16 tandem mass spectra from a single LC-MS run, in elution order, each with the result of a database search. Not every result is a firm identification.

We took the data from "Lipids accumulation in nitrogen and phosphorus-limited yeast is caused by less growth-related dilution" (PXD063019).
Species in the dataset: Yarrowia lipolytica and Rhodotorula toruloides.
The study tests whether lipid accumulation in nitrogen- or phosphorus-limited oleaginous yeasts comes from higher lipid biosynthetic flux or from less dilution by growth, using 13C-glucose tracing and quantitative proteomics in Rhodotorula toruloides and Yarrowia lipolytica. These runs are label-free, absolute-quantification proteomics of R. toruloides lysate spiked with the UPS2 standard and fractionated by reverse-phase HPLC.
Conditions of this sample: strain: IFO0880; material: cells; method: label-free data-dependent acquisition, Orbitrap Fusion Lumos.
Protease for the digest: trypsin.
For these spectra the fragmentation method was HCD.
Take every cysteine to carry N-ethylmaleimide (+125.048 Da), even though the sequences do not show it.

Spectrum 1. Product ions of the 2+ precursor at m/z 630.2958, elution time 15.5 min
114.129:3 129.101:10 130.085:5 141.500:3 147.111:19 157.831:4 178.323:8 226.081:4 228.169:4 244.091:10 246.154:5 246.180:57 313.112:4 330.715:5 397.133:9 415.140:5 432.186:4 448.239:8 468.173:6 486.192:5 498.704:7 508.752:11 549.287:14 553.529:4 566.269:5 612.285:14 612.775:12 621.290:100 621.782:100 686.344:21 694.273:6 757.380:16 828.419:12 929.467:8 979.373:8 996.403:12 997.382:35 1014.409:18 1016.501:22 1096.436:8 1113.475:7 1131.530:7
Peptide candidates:
* QDSTAAHTSDVK (confidence 0.99)
Elemental formula: C50H82N16O22
Precursor mass error: -1.5 ppm
Matched intensity: 85%
Observed mass: 1258.577 Da
Explained peaks: 129.101 y1-H2O, 130.085 y1-NH3, 147.111 y1, 226.081 b2-H2O, 228.169 y2-H2O, 244.091 b2, 246.180 y2, 313.112 b3-H2O, 415.140 b4-NH3, 448.239 y4, 498.704 b10-H2O(2+), 508.752 y10(2+), 549.287 y5, 566.269 y11(2+), 621.290 prec-H2O(2+), 621.782 prec-NH3(2+), 686.344 y6, 694.273 b7-NH3, 757.380 y7, 828.419 y8, 929.467 y9, 996.403 b10-H2O, 997.382 b10-NH3, 1014.409 b10, 1016.501 y10, 1113.475 b11, 1131.530 y11

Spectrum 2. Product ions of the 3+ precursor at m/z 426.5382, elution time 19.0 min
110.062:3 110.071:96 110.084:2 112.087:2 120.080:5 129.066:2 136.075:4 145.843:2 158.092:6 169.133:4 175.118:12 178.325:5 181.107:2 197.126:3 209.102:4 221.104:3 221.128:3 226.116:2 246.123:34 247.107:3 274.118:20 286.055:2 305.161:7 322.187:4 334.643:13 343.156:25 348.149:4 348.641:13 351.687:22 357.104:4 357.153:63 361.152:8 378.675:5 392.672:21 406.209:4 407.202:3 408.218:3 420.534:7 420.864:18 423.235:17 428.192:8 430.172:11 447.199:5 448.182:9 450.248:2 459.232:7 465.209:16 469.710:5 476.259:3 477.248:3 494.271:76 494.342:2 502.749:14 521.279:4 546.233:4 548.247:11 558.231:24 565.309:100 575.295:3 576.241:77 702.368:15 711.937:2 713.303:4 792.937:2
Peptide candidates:
* QYS(-h2o)SQHAATFR (confidence 0.35)
Observed mass: 1276.593 Da
Explained peaks: 110.071 imm. H, 112.087 imm. R-NH3, 120.080 imm. F, 136.075 imm. Y, 158.092 y1-NH3, 175.118 y1, 181.107 int HA-CO, 209.102 int HA, 274.118 b2-H2O, 305.161 y2-NH3, 322.187 y2, 348.149 b6-H2O(2+), 348.641 b6-NH3(2+), 351.687 y6(2+), 357.153 b6(2+), 361.152 b3, 392.672 b7(2+), 406.209 y3-NH3, 407.202 y7-NH3(2+), 420.534 prec-H2O(3+), 420.864 prec-NH3(3+), 423.235 y3, 428.192 b8(2+), 430.172 b4-H2O, 448.182 b4, 459.232 y8(2+), 469.710 b9-H2O(2+), 476.259 y4-H2O, 477.248 y4-NH3, 494.271 y4, 548.247 a5, 558.231 b5-H2O, 565.309 y5, 576.241 b5, 702.368 y6, 713.303 b6

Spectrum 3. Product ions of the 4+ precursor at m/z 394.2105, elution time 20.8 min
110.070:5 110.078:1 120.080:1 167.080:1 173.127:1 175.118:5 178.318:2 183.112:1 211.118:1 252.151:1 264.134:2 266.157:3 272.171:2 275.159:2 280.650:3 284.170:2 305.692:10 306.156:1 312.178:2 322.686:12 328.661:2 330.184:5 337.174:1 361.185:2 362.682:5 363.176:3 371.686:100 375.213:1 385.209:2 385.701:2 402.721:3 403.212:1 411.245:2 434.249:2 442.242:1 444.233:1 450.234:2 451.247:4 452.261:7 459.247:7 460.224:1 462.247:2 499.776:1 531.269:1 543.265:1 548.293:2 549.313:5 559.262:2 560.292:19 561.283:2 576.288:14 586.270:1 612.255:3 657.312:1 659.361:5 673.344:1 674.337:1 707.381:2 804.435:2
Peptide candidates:
* ARFSNPPPSAPPAHK (confidence 0.99)
Elemental formula: C71H108N22O19
Precursor mass error: -2.0 ppm
Matched intensity: 26%
Observed mass: 1572.813 Da
Explained peaks: 110.070 imm. H, 120.080 imm. F, 211.118 b2-NH3, 275.159 y5(2+), 284.170 y2, 306.156 int PAH, 328.661 b6-NH3(2+), 337.174 b6(2+), 375.213 b3, 385.701 b7(2+), 402.721 y8(2+), 434.249 y4-H2O, 442.242 y9-H2O(2+), 444.233 b4-H2O, 450.234 int PPPSA, 451.247 y9(2+), 452.261 y4, 462.247 b4, 499.776 y10(2+), 548.293 a5, 549.313 y5, 559.262 b5-NH3, 576.288 b5, 673.344 b6, 707.381 y7, 804.435 y8

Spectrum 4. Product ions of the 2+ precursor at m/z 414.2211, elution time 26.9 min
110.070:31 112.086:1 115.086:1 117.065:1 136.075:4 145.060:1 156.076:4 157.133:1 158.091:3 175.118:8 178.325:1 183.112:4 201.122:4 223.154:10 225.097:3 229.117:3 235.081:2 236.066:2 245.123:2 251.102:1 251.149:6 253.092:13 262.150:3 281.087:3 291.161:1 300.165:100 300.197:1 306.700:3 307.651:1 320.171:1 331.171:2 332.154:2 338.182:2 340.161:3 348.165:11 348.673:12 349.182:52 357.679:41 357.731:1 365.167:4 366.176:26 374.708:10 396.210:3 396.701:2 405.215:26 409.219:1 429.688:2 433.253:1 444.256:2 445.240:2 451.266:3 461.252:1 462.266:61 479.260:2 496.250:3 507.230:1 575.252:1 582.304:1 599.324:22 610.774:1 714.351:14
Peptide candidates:
* LDHISSR (confidence 0.99)
Elemental formula: C34H58N12O12
Precursor mass error: -2.5 ppm
Matched intensity: 87%
Observed mass: 826.428 Da
Explained peaks: 110.070 imm. H, 112.086 imm. R-NH3, 158.091 y1-NH3, 175.118 y1, 201.122 a2, 223.154 int HI-CO, 225.097 int DH-CO, 229.117 b2, 245.123 y2-NH3, 251.149 int HI, 253.092 int DH, 262.150 y2, 291.161 y5-H2O(2+), 300.165 y5(2+), 331.171 y3-H2O, 332.154 y3-NH3, 338.182 a3, 348.165 b3-H2O, 348.673 y6-H2O(2+), 349.182 y3, 357.679 y6(2+), 366.176 b3, 405.215 prec-H2O(2+), 444.256 y4-H2O, 445.240 y4-NH3, 451.266 a4, 461.252 b4-H2O, 462.266 y4, 479.260 b4, 599.324 y5, 714.351 y6

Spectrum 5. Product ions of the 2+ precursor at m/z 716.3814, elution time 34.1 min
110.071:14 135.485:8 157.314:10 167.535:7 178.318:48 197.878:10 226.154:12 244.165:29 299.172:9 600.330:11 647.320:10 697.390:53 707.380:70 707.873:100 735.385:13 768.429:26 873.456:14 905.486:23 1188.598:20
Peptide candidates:
* QAVDLHAPPSTAPK (confidence 0.90)
Elemental formula: C63H102N18O20
Precursor mass error: -2.5 ppm
Matched intensity: 80%
From protein: BY PROTMAP: gi|472587559|gb|EMS25055.1| Pab1 binding protein [Rhodosporidium toruloides NP11] gi|647398607|emb|CDR42659.1| RHTO0S07e02674g1_1 [Rhodosporidium toruloides] (FGENESH: predicted gene_7.56, A0A0K3CH13)
Location: 68-81
Protein's organism: Rhodotorula toruloides
Observed mass: 1430.748 Da
Explained peaks: 110.071 imm. H, 226.154 y2-H2O, 244.165 y2, 299.172 b3, 600.330 y6, 647.320 b6-NH3, 697.390 y7, 707.380 prec-H2O(2+), 707.873 prec-NH3(2+), 735.385 b7, 768.429 y8, 905.486 y9, 1188.598 b12

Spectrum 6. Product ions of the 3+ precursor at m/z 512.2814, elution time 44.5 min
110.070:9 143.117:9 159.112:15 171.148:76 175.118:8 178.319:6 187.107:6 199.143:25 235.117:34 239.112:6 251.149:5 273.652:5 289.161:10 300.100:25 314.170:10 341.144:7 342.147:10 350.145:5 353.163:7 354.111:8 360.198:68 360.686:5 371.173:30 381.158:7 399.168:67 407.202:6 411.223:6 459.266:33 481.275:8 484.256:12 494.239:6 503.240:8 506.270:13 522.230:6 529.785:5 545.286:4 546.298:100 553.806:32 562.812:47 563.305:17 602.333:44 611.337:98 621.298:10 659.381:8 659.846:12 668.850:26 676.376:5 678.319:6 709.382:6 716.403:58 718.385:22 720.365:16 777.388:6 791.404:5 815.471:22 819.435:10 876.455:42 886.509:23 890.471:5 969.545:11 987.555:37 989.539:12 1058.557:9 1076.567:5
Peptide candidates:
* VVDPHTAVGLSVANR (confidence 0.99)
Elemental formula: C66H111N21O21
Precursor mass error: -2.6 ppm
Matched intensity: 78%
Observed mass: 1533.822 Da
Explained peaks: 110.070 imm. H, 159.112 int SV-CO, 171.148 a2, 175.118 y1, 187.107 int SV, 199.143 b2, 235.117 int PH, 239.112 int HT, 273.652 y5(2+), 289.161 y2, 314.170 b3, 350.145 int DPH, 360.198 y3, 360.686 b7(2+), 407.202 int PHTA, 411.223 b4, 459.266 y4, 506.270 int PHTAV, 529.785 b11-H2O(2+), 546.298 y5, 553.806 y11-H2O(2+), 562.812 y11(2+), 602.333 y12-H2O(2+), 611.337 y12(2+), 659.381 y6, 659.846 y13-H2O(2+), 668.850 y13(2+), 709.382 y14-H2O(2+), 716.403 y7, 718.385 y14(2+), 720.365 b7, 815.471 y8, 819.435 b8, 876.455 b9, 886.509 y9, 969.545 y10-H2O, 987.555 y10, 989.539 b10, 1058.557 b11-H2O, 1076.567 b11

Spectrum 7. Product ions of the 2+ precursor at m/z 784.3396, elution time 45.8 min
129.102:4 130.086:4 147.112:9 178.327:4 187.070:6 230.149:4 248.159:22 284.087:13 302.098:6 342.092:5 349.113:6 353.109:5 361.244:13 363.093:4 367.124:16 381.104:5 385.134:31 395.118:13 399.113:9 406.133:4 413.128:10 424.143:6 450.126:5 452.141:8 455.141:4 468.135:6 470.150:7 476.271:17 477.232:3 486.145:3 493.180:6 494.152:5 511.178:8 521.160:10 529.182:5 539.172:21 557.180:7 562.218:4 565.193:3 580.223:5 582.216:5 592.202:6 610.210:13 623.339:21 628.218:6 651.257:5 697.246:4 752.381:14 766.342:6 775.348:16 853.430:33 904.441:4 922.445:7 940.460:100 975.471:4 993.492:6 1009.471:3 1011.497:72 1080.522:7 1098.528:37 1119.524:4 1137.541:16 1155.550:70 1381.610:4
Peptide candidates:
* ADDE(-h2o)GSASTEFDITK (confidence 0.55)
* ADD(-h2o)EGSASTEFDITK (confidence 0.30)
The site of the modification is ambiguous.
Observed mass: 1566.665 Da
Explained peaks under the best match: 129.102 y1-H2O, 130.086 y1-NH3, 147.112 y1, 187.070 b2, 230.149 y2-H2O, 248.159 y2, 284.087 b3-H2O, 302.098 b3, 342.092 int DDE(-h2o), 361.244 y3, 385.134 a4, 395.118 b4-H2O, 399.113 int DDE(-h2o)G, 413.128 b4, 452.141 b5-H2O, 470.150 b5, 476.271 y4, 477.232 int FDIT, 539.172 b6-H2O, 557.180 b6, 610.210 b7-H2O, 623.339 y5, 628.218 b7, 697.246 b8-H2O, 752.381 y6, 853.430 y7, 922.445 y8-H2O, 940.460 y8, 993.492 y9-H2O, 1011.497 y9, 1080.522 y10-H2O, 1098.528 y10, 1137.541 y11-H2O, 1155.550 y11, 1381.610 y13

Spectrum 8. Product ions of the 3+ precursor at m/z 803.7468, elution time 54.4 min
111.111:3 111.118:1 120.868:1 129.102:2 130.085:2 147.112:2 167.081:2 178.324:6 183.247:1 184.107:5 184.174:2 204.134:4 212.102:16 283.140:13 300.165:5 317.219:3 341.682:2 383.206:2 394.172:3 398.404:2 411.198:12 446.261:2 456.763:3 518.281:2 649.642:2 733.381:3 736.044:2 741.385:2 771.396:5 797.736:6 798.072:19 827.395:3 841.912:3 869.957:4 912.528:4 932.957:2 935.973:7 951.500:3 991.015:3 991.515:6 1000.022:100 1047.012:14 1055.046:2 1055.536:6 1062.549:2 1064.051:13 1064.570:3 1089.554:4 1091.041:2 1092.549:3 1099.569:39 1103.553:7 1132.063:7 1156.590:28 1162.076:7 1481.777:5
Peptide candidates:
* PNAQPYTRPPPYDRPNVELGK (confidence 0.99)
Elemental formula: C108H165N31O32
Precursor mass error: -2.1 ppm
Matched intensity: 85%
Observed mass: 2408.219 Da
Explained peaks: 129.102 y1-H2O, 130.085 y1-NH3, 147.112 y1, 184.107 a2, 204.134 y2, 212.102 b2, 283.140 b3, 317.219 y3, 383.206 a4, 394.172 b4-NH3, 411.198 b4, 446.261 y4, 456.763 y8(2+), 733.381 y19(3+), 741.385 y13(2+), 771.396 y20(3+), 797.736 prec-H2O(3+), 798.072 prec-NH3(3+), 869.957 y15(2+), 912.528 y8, 932.957 b16(2+), 951.500 y16(2+), 991.015 y17-H2O(2+), 991.515 y17-NH3(2+), 1000.022 y17(2+), 1047.012 b18(2+), 1055.046 y18-H2O(2+), 1055.536 y18-NH3(2+), 1064.051 y18(2+), 1091.041 y19-NH3(2+), 1099.569 y19(2+), 1103.553 b19(2+), 1132.063 b20(2+), 1156.590 y20(2+), 1481.777 y13

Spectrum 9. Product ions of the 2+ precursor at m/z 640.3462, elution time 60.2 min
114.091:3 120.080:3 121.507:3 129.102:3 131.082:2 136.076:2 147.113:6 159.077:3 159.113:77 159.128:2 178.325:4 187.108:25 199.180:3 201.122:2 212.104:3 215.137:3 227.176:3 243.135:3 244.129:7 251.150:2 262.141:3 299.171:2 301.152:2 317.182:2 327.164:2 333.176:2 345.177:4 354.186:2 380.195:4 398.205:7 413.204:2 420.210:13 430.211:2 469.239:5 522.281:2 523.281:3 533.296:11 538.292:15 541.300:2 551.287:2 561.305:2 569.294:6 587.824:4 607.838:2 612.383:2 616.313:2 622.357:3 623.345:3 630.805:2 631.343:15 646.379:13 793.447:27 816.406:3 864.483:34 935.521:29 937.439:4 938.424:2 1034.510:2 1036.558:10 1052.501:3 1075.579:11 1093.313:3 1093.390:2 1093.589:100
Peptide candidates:
* SVGTAAFIISADK (confidence 0.99)
Elemental formula: C57H94N14O19
Precursor mass error: -3.2 ppm
Matched intensity: 84%
Observed mass: 1278.678 Da
Explained peaks: 120.080 imm. F, 129.102 y1-H2O, 131.082 int GT-CO, 147.113 y1, 159.077 int GT, 159.113 a2, 187.108 b2, 199.180 int II-CO, 201.122 int IS, 227.176 int II, 244.129 b3, 262.141 y2, 301.152 int GTAA, 317.182 a4, 327.164 b4-H2O, 333.176 y3, 345.177 b4, 398.205 b5-H2O, 420.210 y4, 469.239 b6-H2O, 533.296 y5, 538.292 y11-H2O(2+), 587.824 y12-H2O(2+), 616.313 b7-H2O, 631.343 prec-H2O(2+), 646.379 y6, 793.447 y7, 864.483 y8, 935.521 y9, 1036.558 y10, 1075.579 y11-H2O, 1093.589 y11

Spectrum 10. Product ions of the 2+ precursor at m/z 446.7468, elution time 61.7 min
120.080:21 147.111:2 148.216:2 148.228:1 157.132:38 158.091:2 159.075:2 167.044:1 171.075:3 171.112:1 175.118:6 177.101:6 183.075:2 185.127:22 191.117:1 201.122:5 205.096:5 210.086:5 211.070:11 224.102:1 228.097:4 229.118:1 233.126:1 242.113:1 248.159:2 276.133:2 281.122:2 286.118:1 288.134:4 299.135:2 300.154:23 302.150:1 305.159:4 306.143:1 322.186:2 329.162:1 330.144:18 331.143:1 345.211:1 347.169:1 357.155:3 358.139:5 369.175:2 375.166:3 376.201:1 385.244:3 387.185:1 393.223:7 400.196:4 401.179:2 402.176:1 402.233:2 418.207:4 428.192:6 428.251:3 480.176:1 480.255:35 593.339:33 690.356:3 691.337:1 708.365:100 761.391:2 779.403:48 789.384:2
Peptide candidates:
* LADLSAFR (confidence 0.95)
Elemental formula: C40H65N11O12
Precursor mass error: -2.7 ppm
Matched intensity: 75%
Observed mass: 891.479 Da
Explained peaks: 120.080 imm. F, 157.132 a2, 158.091 y1-NH3, 159.075 int SA, 175.118 y1, 185.127 b2, 201.122 int LS, 229.118 int DL, 288.134 int SAF-H2O, 300.154 b3, 305.159 y2-NH3, 306.143 int SAF, 322.186 y2, 376.201 y3-NH3, 387.185 int ADLS, 393.223 y3, 480.255 y4, 593.339 y5, 690.356 y6-H2O, 691.337 y6-NH3, 708.365 y6, 761.391 y7-H2O, 779.403 y7

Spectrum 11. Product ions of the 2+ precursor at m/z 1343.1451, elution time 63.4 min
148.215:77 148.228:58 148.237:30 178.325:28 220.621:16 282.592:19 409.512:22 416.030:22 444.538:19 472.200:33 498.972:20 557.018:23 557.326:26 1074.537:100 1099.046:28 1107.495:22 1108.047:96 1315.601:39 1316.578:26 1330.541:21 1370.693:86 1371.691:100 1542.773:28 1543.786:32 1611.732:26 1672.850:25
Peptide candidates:
* N(deam)GAVEPATTATEATPAQPDFGTPAIEK (confidence 0.55)
Observed mass: 2684.276 Da
Explained peaks: 472.200 b5, 557.326 y5, 1074.537 y10, 1099.046 y22-NH3(2+), 1315.601 b14, 1370.693 y13, 1371.691 y13 iso1, 1542.773 y15, 1543.786 y15 iso1, 1611.732 b17

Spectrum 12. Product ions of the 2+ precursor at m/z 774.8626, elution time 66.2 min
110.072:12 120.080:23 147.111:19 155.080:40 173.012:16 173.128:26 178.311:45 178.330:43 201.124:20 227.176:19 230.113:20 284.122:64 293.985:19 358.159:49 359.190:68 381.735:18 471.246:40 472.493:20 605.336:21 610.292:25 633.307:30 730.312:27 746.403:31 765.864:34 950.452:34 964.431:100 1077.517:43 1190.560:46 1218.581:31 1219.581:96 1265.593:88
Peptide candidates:
* PGEPAFLEAYDPDK (confidence 0.75)
Observed mass: 1547.711 Da
Explained peaks: 120.080 imm. F, 147.111 y1, 155.080 b2, 284.122 b3, 359.190 y3, 633.307 y11(2+), 765.864 prec-H2O(2+), 950.452 y8, 1265.593 y11

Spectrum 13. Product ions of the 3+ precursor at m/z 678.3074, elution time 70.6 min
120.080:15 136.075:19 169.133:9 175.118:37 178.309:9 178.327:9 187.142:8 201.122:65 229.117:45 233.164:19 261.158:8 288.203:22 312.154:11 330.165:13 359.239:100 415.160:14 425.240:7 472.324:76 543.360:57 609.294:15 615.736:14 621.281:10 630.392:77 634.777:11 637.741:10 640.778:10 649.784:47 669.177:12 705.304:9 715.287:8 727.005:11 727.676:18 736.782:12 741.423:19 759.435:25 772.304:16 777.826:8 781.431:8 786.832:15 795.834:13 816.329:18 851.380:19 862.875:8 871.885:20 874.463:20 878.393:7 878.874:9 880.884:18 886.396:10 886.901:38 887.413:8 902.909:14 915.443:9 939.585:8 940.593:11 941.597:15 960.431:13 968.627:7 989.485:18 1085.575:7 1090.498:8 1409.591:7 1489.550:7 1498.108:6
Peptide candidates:
* VETLYEGPMDDESAIAIR plus an aluminium ion in place of three protons (+23.958 Da), site not determined (confidence 0.90)
Observed mass: 2031.900 Da
Explained peaks: 136.075 imm. Y, 175.118 y1, 201.122 a2, 229.117 b2, 288.203 y2, 312.154 b3-H2O, 330.165 b3, 359.239 y3, 425.240 b4-H2O, 472.324 y4, 543.360 y5, 609.294 y11(2+), 630.392 y6, 705.304 y13-H2O(2+), 741.423 y7-H2O, 759.435 y7, 786.832 y14-H2O(2+), 795.834 y14(2+), 816.329 b7, 874.463 y8, 902.909 y16(2+), 989.485 y9, 1409.591 y13-H2O

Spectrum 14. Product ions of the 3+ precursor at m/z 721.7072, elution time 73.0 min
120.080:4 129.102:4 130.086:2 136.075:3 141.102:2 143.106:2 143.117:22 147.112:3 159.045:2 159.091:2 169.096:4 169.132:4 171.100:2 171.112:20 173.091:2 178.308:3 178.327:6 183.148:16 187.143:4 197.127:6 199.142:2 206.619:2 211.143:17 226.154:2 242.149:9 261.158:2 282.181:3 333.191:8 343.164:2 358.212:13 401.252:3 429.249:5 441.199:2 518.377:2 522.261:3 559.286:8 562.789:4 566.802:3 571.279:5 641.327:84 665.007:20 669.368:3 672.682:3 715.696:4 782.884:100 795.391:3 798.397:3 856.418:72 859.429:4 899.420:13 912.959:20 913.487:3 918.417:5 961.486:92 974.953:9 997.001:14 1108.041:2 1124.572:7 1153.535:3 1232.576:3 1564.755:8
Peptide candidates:
* GLAPLFPVDEPKPNEPEWK (confidence 0.99)
Elemental formula: C102H151N23O29
Precursor mass error: -2.3 ppm
Matched intensity: 87%
From protein: Required for respiratory growth protein 9, mitochondrial (FGENESH: predicted gene_18.74, A0A0K3CS48)
Location: 246-264
Protein's organism: Rhodotorula toruloides
Observed mass: 2162.100 Da
Explained peaks: 120.080 imm. F, 129.102 y1-H2O, 130.086 y1-NH3, 141.102 int AP-CO, 143.117 a2, 147.112 y1, 159.091 imm. W, 169.096 int AP, 169.132 int PV-CO, 171.112 b2, 183.148 int PL-CO, 197.127 int PV, 211.143 int PL, 226.154 int PK, 242.149 b3, 261.158 int LF, 282.181 int LAP, 333.191 y2, 358.212 int PLF, 429.249 int APLF, 441.199 int PVDE, 559.286 y4, 562.789 y9(2+), 641.327 y16(3+), 665.007 y17(3+), 715.696 prec-H2O(3+), 782.884 y13(2+), 856.418 y14(2+), 899.420 y7, 912.959 y15(2+), 961.486 y16(2+), 997.001 y17(2+), 1124.572 y9, 1564.755 y13

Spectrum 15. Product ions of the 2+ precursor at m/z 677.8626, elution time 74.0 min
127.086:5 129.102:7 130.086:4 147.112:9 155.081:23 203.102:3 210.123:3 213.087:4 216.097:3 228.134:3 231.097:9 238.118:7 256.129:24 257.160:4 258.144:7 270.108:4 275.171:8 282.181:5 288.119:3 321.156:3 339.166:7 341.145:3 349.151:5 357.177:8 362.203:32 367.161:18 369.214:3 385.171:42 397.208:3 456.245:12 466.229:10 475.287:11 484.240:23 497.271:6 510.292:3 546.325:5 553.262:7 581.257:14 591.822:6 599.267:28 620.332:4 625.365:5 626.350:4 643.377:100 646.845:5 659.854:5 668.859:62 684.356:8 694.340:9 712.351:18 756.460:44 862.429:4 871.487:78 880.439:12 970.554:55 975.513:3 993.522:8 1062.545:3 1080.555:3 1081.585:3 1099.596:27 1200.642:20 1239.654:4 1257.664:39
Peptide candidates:
* PGTEVDLPALSQK (confidence 0.99)
Elemental formula: C59H99N15O21
Precursor mass error: -2.5 ppm
Matched intensity: 95%
Observed mass: 1353.711 Da
Explained peaks: 127.086 a2, 129.102 y1-H2O, 130.086 y1-NH3, 147.112 y1, 155.081 b2, 203.102 int TE-CO, 213.087 int TE-H2O, 216.097 int SQ, 228.134 a3, 231.097 int TE, 238.118 b3-H2O, 256.129 b3, 257.160 y2-H2O, 258.144 y2-NH3, 270.108 int GTE-H2O, 275.171 y2, 282.181 int LPA, 288.119 int GTE, 357.177 a4, 362.203 y3, 367.161 b4-H2O, 369.214 int PALS, 385.171 b4, 397.208 int DLPA, 456.245 a5, 466.229 b5-H2O, 475.287 y4, 484.240 b5, 497.271 int PALSQ, 546.325 y5, 581.257 b6-H2O, 591.822 y11-H2O(2+), 599.267 b6, 620.332 y12-H2O(2+), 625.365 y6-H2O, 626.350 y6-NH3, 643.377 y6, 668.859 prec-H2O(2+), 684.356 a7, 694.340 b7-H2O, 712.351 b7, 756.460 y7, 862.429 b9-H2O, 871.487 y8, 880.439 b9, 970.554 y9, 975.513 b10-H2O, 993.522 b10, 1062.545 b11-H2O, 1080.555 b11, 1081.585 y10-H2O, 1099.596 y10, 1200.642 y11, 1239.654 y12-H2O, 1257.664 y12

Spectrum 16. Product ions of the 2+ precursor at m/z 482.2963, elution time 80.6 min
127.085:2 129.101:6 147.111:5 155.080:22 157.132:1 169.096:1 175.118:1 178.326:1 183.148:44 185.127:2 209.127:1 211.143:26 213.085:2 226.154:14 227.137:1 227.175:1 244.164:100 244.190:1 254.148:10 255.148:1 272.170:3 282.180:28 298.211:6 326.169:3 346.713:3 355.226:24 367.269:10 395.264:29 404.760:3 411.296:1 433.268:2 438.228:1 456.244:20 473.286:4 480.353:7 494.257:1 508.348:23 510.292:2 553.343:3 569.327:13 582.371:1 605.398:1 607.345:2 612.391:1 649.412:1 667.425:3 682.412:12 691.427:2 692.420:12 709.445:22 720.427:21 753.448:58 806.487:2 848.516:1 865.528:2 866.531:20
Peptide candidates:
* PLAILPDPK (confidence 0.99)
Elemental formula: C46H78N10O12
Precursor mass error: -2.1 ppm
Matched intensity: 78%
Observed mass: 962.578 Da
Explained peaks: 129.101 y1-H2O, 147.111 y1, 157.132 int LA-CO, 183.148 a2, 185.127 int LA, 211.143 b2, 213.085 int PD, 226.154 y2-H2O, 227.137 y2-NH3, 227.175 int IL, 244.164 y2, 282.180 b3, 298.211 int LAI, 326.169 int LPD, 367.269 a4, 395.264 b4, 411.296 int LAIL, 456.244 y4, 473.286 prec-H2O(2+), 480.353 a5, 508.348 b5, 569.327 y5, 605.398 b6, 682.412 y6, 720.427 b7, 753.448 y7, 848.516 y8-H2O, 866.531 y8